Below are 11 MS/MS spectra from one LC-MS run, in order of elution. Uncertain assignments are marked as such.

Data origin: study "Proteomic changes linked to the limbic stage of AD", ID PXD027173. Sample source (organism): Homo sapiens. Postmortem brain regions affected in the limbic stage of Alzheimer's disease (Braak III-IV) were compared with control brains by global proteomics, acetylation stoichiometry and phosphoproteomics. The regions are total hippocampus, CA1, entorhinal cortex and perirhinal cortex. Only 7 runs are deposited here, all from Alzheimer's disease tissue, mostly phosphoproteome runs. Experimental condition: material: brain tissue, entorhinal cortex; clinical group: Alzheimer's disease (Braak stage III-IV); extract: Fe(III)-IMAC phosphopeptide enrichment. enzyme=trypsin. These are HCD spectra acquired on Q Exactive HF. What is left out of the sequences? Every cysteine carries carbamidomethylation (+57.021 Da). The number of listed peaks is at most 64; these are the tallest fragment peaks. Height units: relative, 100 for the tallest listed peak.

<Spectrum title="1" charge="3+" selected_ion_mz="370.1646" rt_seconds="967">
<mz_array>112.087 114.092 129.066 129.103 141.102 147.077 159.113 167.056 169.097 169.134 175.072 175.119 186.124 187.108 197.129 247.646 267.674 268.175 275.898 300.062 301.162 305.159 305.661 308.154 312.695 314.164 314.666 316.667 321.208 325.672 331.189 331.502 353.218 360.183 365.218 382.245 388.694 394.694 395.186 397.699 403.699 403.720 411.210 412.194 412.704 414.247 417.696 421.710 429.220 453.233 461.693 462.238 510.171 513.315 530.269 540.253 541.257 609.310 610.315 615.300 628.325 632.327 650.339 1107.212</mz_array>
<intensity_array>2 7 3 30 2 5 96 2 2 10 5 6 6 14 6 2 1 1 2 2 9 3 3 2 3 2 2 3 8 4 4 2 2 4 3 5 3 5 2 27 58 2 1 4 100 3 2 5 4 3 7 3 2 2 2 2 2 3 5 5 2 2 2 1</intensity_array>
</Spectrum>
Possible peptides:
* SVSSS(+79.97)SYRR: uncertain
* SVSSSS(+79.97)YRR: outside chance
* SVS(+79.97)SSSYRR: outside chance
Peak assignments for the first candidate: 412.704 [y7-98(2+)]; 159.113 [a2]; 187.108 [b2]; 461.693 [y7(2+)]; 175.119 [y1]; 147.077 [internal SS-28]; 175.072 [internal SS]; 325.672 [y5-98(2+)]; 462.238 [y8-98(2+)]; 247.646 [y3(2+)]; 169.097 [b2-18]; 650.339 [y5-98]; 112.087 [imm(R-17)]

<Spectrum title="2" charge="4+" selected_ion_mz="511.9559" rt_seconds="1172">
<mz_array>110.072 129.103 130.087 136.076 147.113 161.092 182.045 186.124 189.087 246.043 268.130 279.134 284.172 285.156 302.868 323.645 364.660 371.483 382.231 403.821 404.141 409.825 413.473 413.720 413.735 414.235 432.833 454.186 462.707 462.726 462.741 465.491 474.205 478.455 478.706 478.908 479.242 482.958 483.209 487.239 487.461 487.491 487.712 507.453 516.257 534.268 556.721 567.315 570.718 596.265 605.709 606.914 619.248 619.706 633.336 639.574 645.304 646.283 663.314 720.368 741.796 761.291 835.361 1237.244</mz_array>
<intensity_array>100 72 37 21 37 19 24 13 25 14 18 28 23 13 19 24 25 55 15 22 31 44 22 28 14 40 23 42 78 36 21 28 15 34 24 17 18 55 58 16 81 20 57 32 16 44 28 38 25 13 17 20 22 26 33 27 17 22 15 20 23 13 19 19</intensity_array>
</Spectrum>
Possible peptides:
* DRDS(+79.97)YHSCHSSVSYHK: probable
Modifications: phosphorylation on S4 | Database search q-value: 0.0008
Peak assignments: 110.072 [imm(H)]; 487.461 [precursor-98(4+)]; 129.103 [y1-18]; 487.712 [precursor-98(4+) M+1]; 534.268 [y4]; 130.087 [y1-17]; 147.113 [y1]; 633.336 [y5]; 507.453 [precursor-18(4+)]; 619.706 [b9(2+)]; 570.718 [b9-98(2+)]; 284.172 [y2]; 619.248 [b5-98]; 413.473 [b9(3+)]; 136.076 [imm(Y)]; 720.368 [y6]; 516.257 [y4-18]; 596.265 [y10(2+)]

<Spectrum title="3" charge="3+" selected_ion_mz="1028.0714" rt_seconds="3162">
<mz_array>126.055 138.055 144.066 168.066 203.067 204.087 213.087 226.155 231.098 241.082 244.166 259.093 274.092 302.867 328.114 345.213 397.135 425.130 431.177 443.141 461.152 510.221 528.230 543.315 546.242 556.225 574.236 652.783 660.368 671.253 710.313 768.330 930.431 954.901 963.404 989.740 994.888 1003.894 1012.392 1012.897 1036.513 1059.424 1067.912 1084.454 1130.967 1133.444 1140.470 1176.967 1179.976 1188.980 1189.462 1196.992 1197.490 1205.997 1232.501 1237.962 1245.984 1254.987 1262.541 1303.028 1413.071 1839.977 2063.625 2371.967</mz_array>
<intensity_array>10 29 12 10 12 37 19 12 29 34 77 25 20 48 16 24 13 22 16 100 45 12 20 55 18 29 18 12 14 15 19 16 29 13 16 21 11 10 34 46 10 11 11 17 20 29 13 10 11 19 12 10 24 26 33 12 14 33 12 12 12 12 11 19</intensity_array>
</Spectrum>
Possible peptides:
* EESDIDQNQSDDGDTETS(+79.97)PTKS(+79.97)PTTPK: favoured
* EESDIDQNQSDDGDTET(+79.97)SPTKS(+79.97)PTTPK: outside chance
Peak assignments for the first candidate: 443.141 [b4-18]; 244.166 [y2]; 543.315 [y5]; 1012.897 [y18(2+) M+1]; 461.152 [b4]; 241.082 [b2-18]; 1012.392 [y18(2+)]; 1254.987 [y22(2+)]; 1133.444 [y20(2+)]; 231.098 [a2]; 556.225 [b5-18]; 1205.997 [y22-98(2+)]; 259.093 [b2]; 345.213 [y3]; 710.313 [y6]; 546.242 [a5]; 574.236 [b5]; 1084.454 [y20-98(2+)]; 431.177 [internal SDID]; 328.114 [b3-18]; 963.404 [y18-98(2+)]; 671.253 [b6-18]; 1245.984 [y22-18(2+)]; 203.067 [internal SD]; 652.783 [y11(2+)]; 1262.541 [y23-98(2+)]; 1303.028 [y23-17(2+)]; 226.155 [y2-18]; 1067.912 [y19-17(2+)]; 1059.424 [b9]; 1036.513 [y9]

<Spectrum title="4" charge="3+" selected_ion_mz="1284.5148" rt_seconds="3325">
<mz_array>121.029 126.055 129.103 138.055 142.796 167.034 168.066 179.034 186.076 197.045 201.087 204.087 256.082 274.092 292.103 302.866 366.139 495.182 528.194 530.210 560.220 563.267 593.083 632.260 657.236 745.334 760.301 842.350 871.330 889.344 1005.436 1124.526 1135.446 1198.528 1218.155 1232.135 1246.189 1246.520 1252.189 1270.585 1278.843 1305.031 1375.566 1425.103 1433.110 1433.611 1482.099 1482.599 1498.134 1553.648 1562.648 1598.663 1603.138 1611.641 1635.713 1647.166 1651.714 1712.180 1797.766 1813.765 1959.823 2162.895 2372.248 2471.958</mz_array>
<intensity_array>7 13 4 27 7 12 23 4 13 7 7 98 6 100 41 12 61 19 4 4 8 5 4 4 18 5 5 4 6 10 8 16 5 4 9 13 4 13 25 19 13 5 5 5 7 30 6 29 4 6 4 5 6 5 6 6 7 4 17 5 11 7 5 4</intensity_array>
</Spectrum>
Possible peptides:
* AETEEAEEPEEDGEEHVCVSASKHS(+79.97)PTEDEESAK: uncertain
* AETEEAEEPEEDGEEHVCVSAS(+79.97)KHSPTEDEESAK: outside chance
Peak assignments for the first candidate: 1278.843 [precursor-17(3+)]; 889.344 [b8]; 560.220 [b5]; 1005.436 [y9]; 201.087 [b2]; 1433.110 [y26-98(2+)]; 871.330 [b8-18]; 1482.099 [y26(2+)]; 760.301 [b7]; 563.267 [y5]; 129.103 [y1-18]

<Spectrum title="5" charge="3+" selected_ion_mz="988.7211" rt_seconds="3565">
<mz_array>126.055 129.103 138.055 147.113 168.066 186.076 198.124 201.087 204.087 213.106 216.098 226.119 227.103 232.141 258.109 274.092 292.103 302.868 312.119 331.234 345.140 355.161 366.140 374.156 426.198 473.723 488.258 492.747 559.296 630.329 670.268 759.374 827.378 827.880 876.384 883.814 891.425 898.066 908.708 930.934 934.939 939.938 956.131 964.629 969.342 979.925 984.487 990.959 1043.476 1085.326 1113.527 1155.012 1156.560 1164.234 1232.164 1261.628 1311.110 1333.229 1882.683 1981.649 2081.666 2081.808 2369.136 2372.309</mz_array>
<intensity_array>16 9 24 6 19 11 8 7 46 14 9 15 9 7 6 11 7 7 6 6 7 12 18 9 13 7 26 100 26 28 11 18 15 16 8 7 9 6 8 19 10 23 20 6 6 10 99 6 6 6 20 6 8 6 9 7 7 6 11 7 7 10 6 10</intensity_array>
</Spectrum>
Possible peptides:
* (+42.01)-TTES(+79.97)GS(+79.97)DSESKPDQEAEPQEAAGAQGR: outside chance
* (+42.01)-TTES(+79.97)GSDS(+79.97)ESKPDQEAEPQEAAGAQGR: outside chance
* (+42.01)-TTESGS(+79.97)DS(+79.97)ESKPDQEAEPQEAAGAQGR: outside chance
Peak assignments for the first candidate: 492.747 [y10(2+)]; 984.487 [y10]; 630.329 [y7]; 559.296 [y6]; 488.258 [y5]; 1113.527 [y11]; 759.374 [y8]; 827.880 [y16(2+) M+1]; 226.119 [internal PQ]; 827.378 [y16(2+)]; 426.198 [internal AEPQ]; 355.161 [internal EPQ]; 670.268 [internal PDQEAE]; 1882.683 [b17-98]; 934.939 [y18(2+)]; 227.103 [b2-18]; 891.425 [y17(2+)]; 374.156 [b3]; 198.124 [internal PQ-28]; 232.141 [y2]; 201.087 [internal EA]; 1085.326 [b10-98]; 258.109 [internal QE]

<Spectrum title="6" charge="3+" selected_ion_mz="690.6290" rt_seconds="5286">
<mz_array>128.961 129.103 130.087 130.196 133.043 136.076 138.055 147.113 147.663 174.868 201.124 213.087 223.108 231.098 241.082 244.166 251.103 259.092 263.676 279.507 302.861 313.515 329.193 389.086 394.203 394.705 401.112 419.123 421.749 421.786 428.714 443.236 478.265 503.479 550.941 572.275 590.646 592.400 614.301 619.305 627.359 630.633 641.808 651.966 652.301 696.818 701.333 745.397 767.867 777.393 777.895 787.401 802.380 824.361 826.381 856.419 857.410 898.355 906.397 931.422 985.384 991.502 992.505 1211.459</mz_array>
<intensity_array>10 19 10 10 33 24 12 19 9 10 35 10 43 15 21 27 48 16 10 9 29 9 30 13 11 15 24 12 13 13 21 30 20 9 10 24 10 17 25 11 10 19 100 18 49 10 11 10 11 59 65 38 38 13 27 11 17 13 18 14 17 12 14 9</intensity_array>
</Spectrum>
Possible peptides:
* EECPRPM(+15.99)SIS(+79.97)PPDFSPK: probable
Modifications: oxidation on M7 and phosphorylation on S10
Peak assignments: 777.895 [y14-98(2+) M+1]; 777.393 [y14-98(2+)]; 787.401 [y7]; 133.043 [imm(C(cam))]; 244.166 [y2]; 826.381 [y14(2+)]; 401.112 [b3-18]; 241.082 [b2-18]; 428.714 [y8-98(2+)]; 478.265 [y4]; 147.113 [y1]; 129.103 [y1-18]; 906.397 [y15(2+)]; 985.384 [b8-18]; 857.410 [y15-98(2+)]; 259.092 [b2]; 231.098 [a2]; 898.355 [b7-18]; 419.123 [b3]; 394.203 [y7(2+)]; 856.419 [y8-98]; 130.087 [y1-17]

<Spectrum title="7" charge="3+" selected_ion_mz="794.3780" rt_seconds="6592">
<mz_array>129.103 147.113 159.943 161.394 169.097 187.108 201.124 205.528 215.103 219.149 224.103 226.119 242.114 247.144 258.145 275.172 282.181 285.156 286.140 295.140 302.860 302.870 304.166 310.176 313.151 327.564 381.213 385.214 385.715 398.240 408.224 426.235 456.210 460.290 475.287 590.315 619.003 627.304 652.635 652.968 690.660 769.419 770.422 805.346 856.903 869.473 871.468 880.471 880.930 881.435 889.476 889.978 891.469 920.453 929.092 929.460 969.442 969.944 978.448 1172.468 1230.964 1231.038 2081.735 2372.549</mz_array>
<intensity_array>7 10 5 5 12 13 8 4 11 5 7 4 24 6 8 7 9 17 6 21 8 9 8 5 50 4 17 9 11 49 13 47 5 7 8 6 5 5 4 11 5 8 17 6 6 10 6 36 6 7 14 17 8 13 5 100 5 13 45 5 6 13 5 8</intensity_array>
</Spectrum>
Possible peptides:
* SGPALPPEGTLARS(+79.97)PS(+79.97)IDSIQK: favoured
* SGPALPPEGT(+79.97)LARS(+79.97)PSIDSIQK: outside chance
* SGPALPPEGT(+79.97)LARSPS(+79.97)IDSIQK: outside chance
Peak assignments for the first candidate: 929.460 [y17-98(2+)]; 313.151 [b4]; 398.240 [a5]; 426.235 [b5]; 978.448 [y17(2+)]; 242.114 [b3]; 295.140 [b4-18]; 285.156 [a4]; 408.224 [b5-18]; 169.097 [internal PA]; 147.113 [y1]; 869.473 [y8-98]; 282.181 [internal PAL]; 201.124 [internal SI]; 475.287 [y4]; 258.145 [y2-17]; 275.172 [y2]; 129.103 [y1-18]; 881.435 [y16-98(2+) M+1]; 224.103 [b3-18]; 590.315 [y5]; 880.930 [y16-98(2+)]; 969.442 [y17-18(2+)]; 226.119 [internal GPA]

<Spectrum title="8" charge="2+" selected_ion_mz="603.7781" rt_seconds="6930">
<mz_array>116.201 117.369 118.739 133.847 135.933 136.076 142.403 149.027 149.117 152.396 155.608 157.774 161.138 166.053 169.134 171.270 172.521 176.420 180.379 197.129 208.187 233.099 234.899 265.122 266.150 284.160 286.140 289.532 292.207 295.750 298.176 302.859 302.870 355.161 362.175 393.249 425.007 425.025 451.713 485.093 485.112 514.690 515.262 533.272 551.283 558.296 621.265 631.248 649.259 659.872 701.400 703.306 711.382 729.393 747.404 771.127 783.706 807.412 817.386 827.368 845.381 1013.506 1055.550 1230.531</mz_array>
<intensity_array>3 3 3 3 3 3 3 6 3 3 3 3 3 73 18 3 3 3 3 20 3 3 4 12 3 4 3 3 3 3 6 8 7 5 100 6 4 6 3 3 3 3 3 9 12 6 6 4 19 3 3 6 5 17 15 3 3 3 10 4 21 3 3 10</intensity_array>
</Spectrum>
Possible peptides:
* SPTS(+79.97)PVPVPVM(+15.99): secure
Modifications: phosphorylation on S4 and oxidation on M11 | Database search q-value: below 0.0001
Peak assignments: 362.175 [y3]; 166.053 [y1]; 845.381 [b8]; 197.129 [internal PV]; 649.259 [b6]; 169.134 [internal PV-28]; 747.404 [b8-98]; 265.122 [y2]; 551.283 [b6-98]; 817.386 [a8]; 298.176 [y3-64]; 558.296 [y5]; 621.265 [a6]; 393.249 [internal PVPV]; 355.161 [b4-98]; 631.248 [b6-18]; 827.368 [b8-18]; 286.140 [b3]

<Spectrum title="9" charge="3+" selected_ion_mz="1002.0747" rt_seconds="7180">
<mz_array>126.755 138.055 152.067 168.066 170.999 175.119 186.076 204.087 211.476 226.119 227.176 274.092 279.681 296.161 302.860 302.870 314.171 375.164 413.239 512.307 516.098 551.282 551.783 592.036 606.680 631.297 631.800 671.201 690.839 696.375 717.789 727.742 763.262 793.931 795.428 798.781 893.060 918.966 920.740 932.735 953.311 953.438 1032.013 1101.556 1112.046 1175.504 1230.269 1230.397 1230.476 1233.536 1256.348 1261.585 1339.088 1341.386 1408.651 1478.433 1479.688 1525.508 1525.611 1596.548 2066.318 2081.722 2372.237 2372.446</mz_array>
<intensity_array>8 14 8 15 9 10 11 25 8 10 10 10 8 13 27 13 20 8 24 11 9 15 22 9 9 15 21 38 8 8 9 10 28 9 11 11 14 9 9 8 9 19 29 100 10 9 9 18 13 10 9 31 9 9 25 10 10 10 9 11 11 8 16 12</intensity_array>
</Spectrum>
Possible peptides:
* AM(+15.99)DNHS(+79.97)DSEEELAAFCPQLDDSTVAR: uncertain
* AM(+15.99)DNHSDS(+79.97)EEELAAFCPQLDDSTVAR: outside chance
Peak assignments for the first candidate: 1101.556 [y10]; 671.201 [b11(2+)]; 1261.585 [y11]; 763.262 [b13(2+)]; 1408.651 [y12]; 631.800 [y11(2+) M+1]; 314.171 [internal ELA]; 551.282 [y10(2+)]; 631.297 [y11(2+)]; 296.161 [internal ELA-18]; 798.781 [b14(2+)]; 1596.548 [b14]; 1525.508 [b13]; 727.742 [b12(2+)]; 1479.688 [y13]; 175.119 [y1]; 1341.386 [b11]; 606.680 [b10(2+)]

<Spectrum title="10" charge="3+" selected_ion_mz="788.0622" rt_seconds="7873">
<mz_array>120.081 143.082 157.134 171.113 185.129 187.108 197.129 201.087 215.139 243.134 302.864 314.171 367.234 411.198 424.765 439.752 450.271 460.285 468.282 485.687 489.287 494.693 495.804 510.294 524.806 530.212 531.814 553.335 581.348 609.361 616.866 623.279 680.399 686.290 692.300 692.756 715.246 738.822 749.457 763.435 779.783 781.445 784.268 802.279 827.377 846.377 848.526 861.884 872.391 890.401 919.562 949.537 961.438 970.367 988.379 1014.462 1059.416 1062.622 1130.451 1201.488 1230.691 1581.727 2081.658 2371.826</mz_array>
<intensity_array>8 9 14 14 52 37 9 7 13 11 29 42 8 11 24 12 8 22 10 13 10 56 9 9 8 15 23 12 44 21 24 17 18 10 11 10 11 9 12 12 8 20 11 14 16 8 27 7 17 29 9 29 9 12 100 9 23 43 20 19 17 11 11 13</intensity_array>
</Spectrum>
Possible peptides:
* LAEPVVATPALVAAAPTS(+79.97)PDHSPA: secure
Modifications: phosphorylation on S18
Peak assignments: 988.379 [y9]; 494.693 [y9(2+)]; 185.129 [b2]; 1062.622 [b11]; 314.171 [b3]; 187.108 [y2]; 949.537 [b10]; 890.401 [y9-98]; 1059.416 [y10]; 609.361 [b6]; 781.445 [b8]; 1130.451 [y11]; 1201.488 [y12]; 680.399 [b7]; 623.279 [y6]; 530.212 [y10(2+)]; 171.113 [internal VA]; 157.134 [a2]; 485.687 [y9-18(2+)]; 763.435 [b8-18]; 970.367 [y9-18]; 1581.727 [y16]; 411.198 [y4]; 692.300 [y7-98]; 715.246 [internal PTS(+79.97)PDH]; 468.282 [internal PVVAT]; 510.294 [b5]; 961.438 [y10-98]; 197.129 [internal PV]; 143.082 [internal AA]; 367.234 [internal PVVA]; 201.087 [internal AE]

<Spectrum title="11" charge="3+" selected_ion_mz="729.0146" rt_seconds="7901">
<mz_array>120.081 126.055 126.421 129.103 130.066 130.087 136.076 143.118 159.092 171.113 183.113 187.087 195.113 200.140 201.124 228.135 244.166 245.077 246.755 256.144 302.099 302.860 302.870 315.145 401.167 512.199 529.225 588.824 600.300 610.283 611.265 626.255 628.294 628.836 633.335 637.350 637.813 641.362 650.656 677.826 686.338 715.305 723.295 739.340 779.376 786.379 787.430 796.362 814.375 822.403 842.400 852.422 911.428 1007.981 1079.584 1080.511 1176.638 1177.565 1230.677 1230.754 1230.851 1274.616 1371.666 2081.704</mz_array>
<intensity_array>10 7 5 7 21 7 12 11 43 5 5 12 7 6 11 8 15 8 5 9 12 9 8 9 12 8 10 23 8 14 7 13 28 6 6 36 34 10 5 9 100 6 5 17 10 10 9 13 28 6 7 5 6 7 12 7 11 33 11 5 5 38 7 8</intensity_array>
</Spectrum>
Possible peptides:
* QVDEGVWPPPNNLLSQS(+79.97)PK: probable
* QVDEGVWPPPNNLLS(+79.97)QSPK: outside chance
Modifications: phosphorylation on S17
Peak assignments for the first candidate: 686.338 [y12(2+)]; 159.092 [imm(W)]; 1274.616 [y11]; 637.350 [y12-98(2+)]; 637.813 [y11(2+)]; 1177.565 [y10]; 814.375 [b7]; 628.294 [b6]; 588.824 [y11-98(2+)]; 739.340 [y6]; 244.166 [y2]; 610.283 [b6-18]; 796.362 [b7-18]; 626.255 [y5]; 1079.584 [y10-98]; 302.099 [internal DEG]; 401.167 [internal VDEG]; 1176.638 [y11-98]; 201.124 [internal LS]; 779.376 [y13(2+)]; 529.225 [b5]; 641.362 [y6-98]; 786.379 [a7]; 677.826 [y12-17(2+)]; 228.135 [b2]; 512.199 [b5-17]; 600.300 [a6]; 245.077 [internal DE]; 195.113 [internal PP]; 1371.666 [y12]; 1080.511 [y9]; 129.103 [y1-18]; 611.265 [b6-17]; 130.087 [y1-17]; 911.428 [b8]; 200.140 [a2]; 633.335 [internal PPPNNL]; 183.113 [internal LS-18]; 852.422 [y7]